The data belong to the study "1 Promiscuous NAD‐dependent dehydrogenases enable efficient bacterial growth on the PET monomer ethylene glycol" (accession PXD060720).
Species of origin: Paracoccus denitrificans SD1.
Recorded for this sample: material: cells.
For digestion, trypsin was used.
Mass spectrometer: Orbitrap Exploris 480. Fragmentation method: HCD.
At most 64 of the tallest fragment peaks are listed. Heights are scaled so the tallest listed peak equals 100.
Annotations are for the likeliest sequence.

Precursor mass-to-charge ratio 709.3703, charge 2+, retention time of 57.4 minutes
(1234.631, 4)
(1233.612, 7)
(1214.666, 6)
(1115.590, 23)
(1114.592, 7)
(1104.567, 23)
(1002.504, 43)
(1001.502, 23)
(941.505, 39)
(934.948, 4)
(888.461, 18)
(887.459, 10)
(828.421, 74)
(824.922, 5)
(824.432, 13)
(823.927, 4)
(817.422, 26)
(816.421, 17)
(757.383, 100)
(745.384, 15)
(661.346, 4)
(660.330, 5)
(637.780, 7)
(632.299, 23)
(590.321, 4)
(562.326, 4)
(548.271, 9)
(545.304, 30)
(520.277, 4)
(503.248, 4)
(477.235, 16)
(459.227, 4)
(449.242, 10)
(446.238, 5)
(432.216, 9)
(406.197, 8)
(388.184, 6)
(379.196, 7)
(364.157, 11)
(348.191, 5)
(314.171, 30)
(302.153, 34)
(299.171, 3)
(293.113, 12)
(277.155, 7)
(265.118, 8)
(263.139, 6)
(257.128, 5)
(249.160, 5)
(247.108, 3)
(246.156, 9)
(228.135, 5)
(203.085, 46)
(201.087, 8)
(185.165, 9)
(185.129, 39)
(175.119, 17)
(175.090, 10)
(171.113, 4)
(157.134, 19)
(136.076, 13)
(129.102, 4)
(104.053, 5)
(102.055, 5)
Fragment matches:
102.055	imm E
136.076	imm Y
157.134	a2
171.113	internal LG
175.119	y1
185.129	b2
201.087	internal AE
246.156	y2
249.160	internal YL-CO
265.118	internal EY-CO
277.155	internal YL
293.113	internal EY
314.171	b3
348.191	internal YLA
379.196	y7^2
406.197	y8-NH3^2
432.216	y4
449.242	a4
459.227	b4-H2O
477.235	b4
545.304	y5
562.326	a5
590.321	b5
660.330	y6
757.383	y7
828.421	y8
941.505	y9
1104.567	y10
1233.612	y11
Top hit: LAEYLAPDLGEAR, 99%
Modifications: none | Calculated monoisotopic mass: 1416.7249 Da | Mass error: +0.8 ppm | Intensity explained: 55% | Bonds covered: 10 of 12 | Protein: Tetratricopeptide TPR_2 repeat protein (Pden_0424, A1AZ44) | Location: 349-361 | Protein's organism: Paracoccus denitrificans | Precursor neutral mass: 1416.726 Da | Stretches of unproven order: L1-A2, G10-E11